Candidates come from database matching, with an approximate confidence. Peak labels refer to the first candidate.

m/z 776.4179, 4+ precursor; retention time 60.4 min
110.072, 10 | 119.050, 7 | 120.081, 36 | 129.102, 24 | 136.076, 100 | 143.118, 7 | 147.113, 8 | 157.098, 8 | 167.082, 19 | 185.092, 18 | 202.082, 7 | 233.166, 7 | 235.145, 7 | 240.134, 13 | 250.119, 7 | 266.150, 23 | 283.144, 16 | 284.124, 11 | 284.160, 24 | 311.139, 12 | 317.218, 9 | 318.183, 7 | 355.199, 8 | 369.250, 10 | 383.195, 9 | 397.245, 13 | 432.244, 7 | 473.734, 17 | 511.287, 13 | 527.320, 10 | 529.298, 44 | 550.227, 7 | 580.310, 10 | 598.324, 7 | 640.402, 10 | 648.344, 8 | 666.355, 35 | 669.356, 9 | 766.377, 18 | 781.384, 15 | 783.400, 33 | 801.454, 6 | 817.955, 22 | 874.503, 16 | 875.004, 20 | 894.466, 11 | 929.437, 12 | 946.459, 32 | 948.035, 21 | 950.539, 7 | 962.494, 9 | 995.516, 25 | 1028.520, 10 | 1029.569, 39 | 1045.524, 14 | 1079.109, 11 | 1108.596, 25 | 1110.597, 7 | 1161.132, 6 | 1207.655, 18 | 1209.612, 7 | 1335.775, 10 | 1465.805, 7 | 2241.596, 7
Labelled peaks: 147.11 y1 +K; 317.22 y3 +AV; 432.24 y4 +D; 529.30 y5 +P; 666.36 y6 +H; 781.38 y7 +D; 894.47 y8 +L; 995.52 y9 +T; 1108.60 y10 +L; 1207.66 y11 +V; 1335.78 y12 +K; 817.96 y15^2+ +GLE; 874.50 y16^2+ +L; 948.04 y17^2+ +F; 1029.57 y18^2+ +Y; 1079.11 y19^2+ +V; 185.09 b2 +PS; 284.16 b3 +V; 397.25 b4 +I; 511.29 b5 +N; 598.32 b6 +S; 669.36 b7 +A; 783.40 b8 +N; 946.46 b9 +Y; 1045.52 b10 +V; 129.10 y1-H2O; 648.34 y6-H2O; 167.08 b2-H2O; 266.15 b3-H2O; 580.31 b6-H2O; 766.38 b8-NH3; 929.44 b9-NH3; 157.10 a2; 369.25 a4; 202.08 int. NS; 283.14 int. YF-CO; 284.12 int. PDA; 311.14 int. YF; 318.18 int. FLG; 383.20 int. PDAV; 110.07 imm H; 120.08 imm F; 136.08 imm Y; 875.00 y16^2+ 13C
Proposed peptide: PSVINSANYVYFLGLEKVLTLDHPDAVK
Est. probability: 99%
Alternatives: none
PTMs: none
Theoretical neutral mass: 3101.6437 Da
Precursor mass error: -0.4 ppm
Explained intensity: 83%
Source protein: Geranylgeranyl pyrophosphate synthase (GGPS1, O95749)
Neutral mass: 3101.642 Da

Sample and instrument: The sample derives from Homo sapiens. Precursors were fragmented using HCD.